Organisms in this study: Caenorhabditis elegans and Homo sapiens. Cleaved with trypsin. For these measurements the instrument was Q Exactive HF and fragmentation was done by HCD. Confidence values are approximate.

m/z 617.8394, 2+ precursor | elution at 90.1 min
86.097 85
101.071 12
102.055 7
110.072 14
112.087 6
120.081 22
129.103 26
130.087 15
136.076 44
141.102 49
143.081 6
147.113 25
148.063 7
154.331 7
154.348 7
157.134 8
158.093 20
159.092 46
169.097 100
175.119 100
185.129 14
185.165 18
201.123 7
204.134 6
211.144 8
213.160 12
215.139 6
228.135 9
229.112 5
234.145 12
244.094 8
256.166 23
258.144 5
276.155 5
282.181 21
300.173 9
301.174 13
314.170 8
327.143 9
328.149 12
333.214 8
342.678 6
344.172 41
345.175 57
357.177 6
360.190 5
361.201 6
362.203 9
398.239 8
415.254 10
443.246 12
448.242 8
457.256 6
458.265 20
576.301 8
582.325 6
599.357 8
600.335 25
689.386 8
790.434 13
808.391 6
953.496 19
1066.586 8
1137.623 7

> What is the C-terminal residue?
K = lysine.

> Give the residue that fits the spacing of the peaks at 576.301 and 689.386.
A residue mass of 113.084, that of leucine or isoleucine (L/I), matches the observed gap of 113.085.

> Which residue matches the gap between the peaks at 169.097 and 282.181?
The step is 113.084; leucine or isoleucine (L/I) has residue mass 113.084 and matches it.

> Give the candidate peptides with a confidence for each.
{"PAIYTLQDVSK": 0.99}

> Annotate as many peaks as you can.
b2 = 169.097; Imm-L/I = 86.097; a2 = 141.102; Imm-Y = 136.076; y1-H2O = 129.103; y1 = 147.113; b3 = 282.181; y8 = 953.496; y1-NH3 = 130.087; y7 = 790.434; y2 = 234.145; Imm-Q = 101.071; y5 = 576.301; y4 = 448.242; y9 = 1066.586; y6 = 689.386; y3 = 333.214; y10 = 1137.623; int(LQD) = 357.177

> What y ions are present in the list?
y1, y2, y3, y4, y5, y6, y7, y8, y9 and y10.